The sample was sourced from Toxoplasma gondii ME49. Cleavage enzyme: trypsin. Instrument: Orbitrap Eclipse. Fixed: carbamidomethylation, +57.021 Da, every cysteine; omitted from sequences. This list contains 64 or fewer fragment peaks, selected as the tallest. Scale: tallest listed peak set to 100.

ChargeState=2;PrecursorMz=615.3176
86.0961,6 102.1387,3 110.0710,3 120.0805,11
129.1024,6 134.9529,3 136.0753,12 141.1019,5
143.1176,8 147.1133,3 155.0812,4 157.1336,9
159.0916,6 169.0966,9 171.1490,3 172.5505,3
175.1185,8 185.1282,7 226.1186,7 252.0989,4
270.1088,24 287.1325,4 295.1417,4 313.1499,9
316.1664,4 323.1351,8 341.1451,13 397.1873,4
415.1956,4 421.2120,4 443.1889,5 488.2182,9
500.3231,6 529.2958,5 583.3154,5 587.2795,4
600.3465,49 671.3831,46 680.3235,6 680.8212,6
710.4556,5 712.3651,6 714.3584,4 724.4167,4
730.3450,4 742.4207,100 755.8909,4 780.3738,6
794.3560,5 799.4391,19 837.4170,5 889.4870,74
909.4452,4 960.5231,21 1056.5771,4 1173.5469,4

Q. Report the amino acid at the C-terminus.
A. R, that is, arginine.

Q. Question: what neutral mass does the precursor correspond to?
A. 1228.621 Da. Working: subtract the proton mass 1.00728 from the m/z, then multiply by 2.

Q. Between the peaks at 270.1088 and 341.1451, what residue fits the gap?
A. With a residue mass of 71.0371, alanine (A) matches the gap of 71.0363.

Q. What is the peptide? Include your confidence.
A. DGPAFAAPNTLR, probability 0.99

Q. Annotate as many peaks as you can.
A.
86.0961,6[immonium L/I] 102.1387,3[?] 110.0710,3[?] 120.0805,11[immonium F]
129.1024,6[?] 134.9529,3[?] 136.0753,12[?] 141.1019,5[int. PA-CO]
143.1176,8[?] 147.1133,3[?] 155.0812,4[int. GP] 157.1336,9[?]
159.0916,6[?] 169.0966,9[int. PA] 171.1490,3[?] 172.5505,3[?]
175.1185,8[y1] 185.1282,7[?] 226.1186,7[int. GPA] 252.0989,4[b3-H2O]
270.1088,24[b3] 287.1325,4[?] 295.1417,4[?] 313.1499,9[a4]
316.1664,4[int. PAF] 323.1351,8[b4-H2O] 341.1451,13[b4] 397.1873,4[?]
415.1956,4[?] 421.2120,4[?] 443.1889,5[?] 488.2182,9[b5]
500.3231,6[?] 529.2958,5[y10++] 583.3154,5[y5-NH3] 587.2795,4[?]
600.3465,49[y5] 671.3831,46[y6] 680.3235,6[?] 680.8212,6[?]
710.4556,5[?] 712.3651,6[?] 714.3584,4[?] 724.4167,4[y7-H2O]
730.3450,4[?] 742.4207,100[y7] 755.8909,4[?] 780.3738,6[?]
794.3560,5[?] 799.4391,19[?] 837.4170,5[?] 889.4870,74[y8]
909.4452,4[?] 960.5231,21[y9] 1056.5771,4[?] 1173.5469,4[?]

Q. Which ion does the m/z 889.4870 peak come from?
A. The m/z 889.4870 peak is y8, meaning the last 8 residues (FAAPNTLR), charge 1+.